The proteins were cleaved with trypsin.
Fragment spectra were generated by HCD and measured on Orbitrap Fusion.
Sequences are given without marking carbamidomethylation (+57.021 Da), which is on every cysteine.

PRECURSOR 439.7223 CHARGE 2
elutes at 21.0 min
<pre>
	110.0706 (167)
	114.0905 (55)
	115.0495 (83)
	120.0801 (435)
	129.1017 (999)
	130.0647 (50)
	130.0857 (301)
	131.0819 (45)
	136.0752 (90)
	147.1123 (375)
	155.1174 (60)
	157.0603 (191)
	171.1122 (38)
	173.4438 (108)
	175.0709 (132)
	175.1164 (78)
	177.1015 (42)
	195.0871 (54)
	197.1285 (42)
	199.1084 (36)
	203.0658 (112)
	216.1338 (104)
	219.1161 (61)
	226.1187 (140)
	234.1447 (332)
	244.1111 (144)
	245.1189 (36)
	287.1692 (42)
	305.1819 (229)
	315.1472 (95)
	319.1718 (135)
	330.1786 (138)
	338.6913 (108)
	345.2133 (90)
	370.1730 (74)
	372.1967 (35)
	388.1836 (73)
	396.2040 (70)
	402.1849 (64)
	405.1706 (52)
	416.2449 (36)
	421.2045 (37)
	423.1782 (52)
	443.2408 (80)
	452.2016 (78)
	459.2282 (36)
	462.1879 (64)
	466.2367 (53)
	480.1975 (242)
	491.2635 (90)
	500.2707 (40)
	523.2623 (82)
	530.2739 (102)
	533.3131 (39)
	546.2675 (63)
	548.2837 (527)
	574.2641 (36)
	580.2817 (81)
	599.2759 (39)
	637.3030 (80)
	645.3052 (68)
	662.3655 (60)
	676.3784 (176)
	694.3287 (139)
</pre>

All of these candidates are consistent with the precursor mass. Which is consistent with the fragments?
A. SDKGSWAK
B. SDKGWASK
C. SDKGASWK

B = SDKGWASK.

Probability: 0.99
Interpreted peaks: 129.1017 y1-H2O, 548.2837 y5, 147.1123 y1, 234.1447 y2, 130.0857 y1-NH3, 305.1819 y3, 676.3784 y6, 330.1786 y6-NH3++, 175.0709 a2, 203.0658 b2, 338.6913 y6++, 216.1338 y2-H2O, 530.2739 y5-H2O, 315.1472 int(GWA), 491.2635 y4, 443.2408 int(KGWA), 370.1730 b4-H2O, 388.1836 b4, 396.2040 y7++, 645.3052 b6, 546.2675 a5, 287.1692 y3-H2O, 574.2641 b5